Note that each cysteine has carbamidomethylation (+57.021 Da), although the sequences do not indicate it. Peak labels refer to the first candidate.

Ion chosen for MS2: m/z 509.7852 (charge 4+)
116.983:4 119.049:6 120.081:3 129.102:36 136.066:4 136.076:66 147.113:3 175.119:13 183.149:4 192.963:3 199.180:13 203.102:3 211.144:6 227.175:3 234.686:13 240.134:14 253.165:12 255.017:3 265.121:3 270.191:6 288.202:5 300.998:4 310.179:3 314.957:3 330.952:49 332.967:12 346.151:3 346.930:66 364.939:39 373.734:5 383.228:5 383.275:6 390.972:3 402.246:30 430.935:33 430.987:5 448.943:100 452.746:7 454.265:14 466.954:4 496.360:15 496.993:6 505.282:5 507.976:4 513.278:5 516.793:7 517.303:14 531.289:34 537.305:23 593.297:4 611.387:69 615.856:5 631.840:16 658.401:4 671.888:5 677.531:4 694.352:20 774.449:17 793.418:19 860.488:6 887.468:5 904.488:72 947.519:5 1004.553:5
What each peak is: y1 +R (175.12); y2 +L (288.20); y3 +N (402.25); y4 +E (531.29); y5 +Y (694.35); y7 +PL (904.49); y7++ (452.75); y8++ +K (516.79); y10++ +TE (631.84); b11++ (671.89); y2-H2O (270.19); y4-H2O (513.28); y7-NH3 (887.47); prec-H2O++++ (505.28); imm Y (136.08)
What it could be:
1. [+42.0106]-VKLLDYTEKPLYENLR (0.90)
Mods: acetylation on the N-terminus
Formula: C94H150N22O28
Mass error: +6.2 ppm
Explained intensity: 30%
Taxon: Homo sapiens
Measured neutral mass: 2035.112 Da

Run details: The sample derives from Homo sapiens. The data were collected using HCD fragmentation.